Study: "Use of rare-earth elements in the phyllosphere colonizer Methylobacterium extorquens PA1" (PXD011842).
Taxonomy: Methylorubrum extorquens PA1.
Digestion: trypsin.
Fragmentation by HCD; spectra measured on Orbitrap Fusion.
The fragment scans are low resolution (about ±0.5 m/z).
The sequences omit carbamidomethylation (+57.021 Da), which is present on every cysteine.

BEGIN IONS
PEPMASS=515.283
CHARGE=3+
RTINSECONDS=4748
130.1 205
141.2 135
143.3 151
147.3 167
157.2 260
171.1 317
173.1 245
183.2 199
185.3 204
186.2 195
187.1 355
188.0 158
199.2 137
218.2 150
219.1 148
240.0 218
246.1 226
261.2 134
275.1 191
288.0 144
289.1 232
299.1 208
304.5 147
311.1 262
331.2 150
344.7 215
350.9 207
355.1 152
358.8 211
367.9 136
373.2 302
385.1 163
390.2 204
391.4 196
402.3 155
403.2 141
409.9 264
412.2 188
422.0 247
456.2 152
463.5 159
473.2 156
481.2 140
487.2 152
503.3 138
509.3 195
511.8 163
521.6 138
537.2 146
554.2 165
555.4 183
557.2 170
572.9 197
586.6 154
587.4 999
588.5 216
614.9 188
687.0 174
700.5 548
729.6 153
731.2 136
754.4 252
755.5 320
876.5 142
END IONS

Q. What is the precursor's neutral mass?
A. From (m/z − 1.00728) × 3 we get 1542.827 Da.

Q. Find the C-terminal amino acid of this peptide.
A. Lysine (K).

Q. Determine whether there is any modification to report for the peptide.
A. Modifications to report: none.

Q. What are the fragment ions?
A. 587.4 (y6), 700.5 (y7), 187.1 (b2), 373.2 (b4), 289.1 (y3), 588.5 (y6 isotope), 350.9 (y7++), 130.1 (y1-NH3), 402.3 (y4), 586.6 (y12++), 456.2 (b5-H2O), 355.1 (b4-H2O), 218.2 (y2)

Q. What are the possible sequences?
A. ADGETVTGLIGQLAAK [99%]

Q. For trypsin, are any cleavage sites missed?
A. Zero.